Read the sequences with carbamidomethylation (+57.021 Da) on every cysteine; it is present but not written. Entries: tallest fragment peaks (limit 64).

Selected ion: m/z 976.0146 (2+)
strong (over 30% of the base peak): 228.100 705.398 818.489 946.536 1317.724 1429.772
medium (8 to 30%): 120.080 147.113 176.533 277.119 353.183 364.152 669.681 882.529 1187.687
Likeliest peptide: ASSFEIEQLQLAM(+15.99)NLLK
Confidence in the match: 0.90
Runners-up: -
Elemental formula: C86H143N21O28S | Precursor mass error: +0.7 ppm | Matched intensity: 68% | Source protein: Protein lava lamp-like (LOC113508037, A0A7E5X0V2) | Location: 1777-1793 | Order taken from the database: A1-E7, Q8-L9, A12-L16
Fragment ions:
y1: 147.113
y6: 705.398
y7: 818.489
y8: 946.536
y10: 1187.687
b3-H2O: 228.100
int(FE): 277.119
int(SFE): 364.152
imm. F: 120.080

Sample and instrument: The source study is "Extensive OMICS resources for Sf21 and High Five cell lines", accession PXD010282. The study covers Spodoptera frugiperda and Trichoplusia ni. Conditions of this sample: strain: High Five; material: cells; extract: tryptic peptides, high pH reversed-phase prefractionated; method: MaxQuant Andromeda peak list, HCD FTMS. The digest was prepared with trypsin. Note that fragments of known charge are reported as if singly charged.